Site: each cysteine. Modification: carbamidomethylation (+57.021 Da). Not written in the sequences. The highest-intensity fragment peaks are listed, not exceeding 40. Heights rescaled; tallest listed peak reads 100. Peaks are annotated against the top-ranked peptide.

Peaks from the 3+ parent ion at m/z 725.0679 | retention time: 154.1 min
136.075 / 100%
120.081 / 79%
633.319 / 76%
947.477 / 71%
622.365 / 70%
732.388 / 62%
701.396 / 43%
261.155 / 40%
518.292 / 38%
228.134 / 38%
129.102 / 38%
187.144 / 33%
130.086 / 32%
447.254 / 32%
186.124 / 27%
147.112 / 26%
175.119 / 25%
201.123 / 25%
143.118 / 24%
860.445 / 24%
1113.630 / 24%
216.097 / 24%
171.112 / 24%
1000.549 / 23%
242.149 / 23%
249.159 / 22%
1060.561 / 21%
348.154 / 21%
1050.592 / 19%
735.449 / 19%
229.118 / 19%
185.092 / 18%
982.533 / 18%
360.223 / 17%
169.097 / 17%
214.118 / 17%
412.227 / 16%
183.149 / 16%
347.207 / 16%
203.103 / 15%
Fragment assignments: {"147.112": "y1 +K", "261.155": "y3 +GG", "360.223": "y4 +V", "447.254": "y5 +S", "518.292": "y6 +A", "633.319": "y7 +D", "732.388": "y8 +V", "860.445": "y9 +Q", "947.477": "y10 +S", "1060.561": "y11 +L", "171.112": "b2 +GI", "228.134": "b3 +G", "701.396": "b7", "1000.549": "b10 +PTT", "1113.630": "b11 +L", "129.102": "y1-H2O", "130.086": "y1-NH3", "186.124": "y2-H2O", "982.533": "b10-H2O", "143.118": "a2", "185.092": "internal TT-H2O", "201.123": "internal LS", "203.103": "internal TT", "214.118": "internal VGG", "216.097": "internal SQ", "120.081": "imm F"}
Assignment: GIGFVQVPTTLLSQVDASVGGK
Confidence in the match: 0.99
Modifications: none; Calculated monoisotopic mass: 2172.1790 Da; Intensity explained: 68%; Backbone bonds with an ion: 14 of 21; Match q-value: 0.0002; Measured neutral mass: 2172.182 Da; Order not shown by the fragments: G1-I2, F4-V7, P8-T10

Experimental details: Sample details: organism: microbial mat metagenome (Epsilon- and Gammaproteobacteria); material: filamentous microbial biofilm; setting: shallow-water marine gas vent, about 3 m depth; extract: total protein, Laemmli buffer and urea, in-gel trypsin digest; method: label-free nanoLC-MS/MS, C18, Q Exactive HF, data-dependent acquisition. Proteins were proteolysed with trypsin.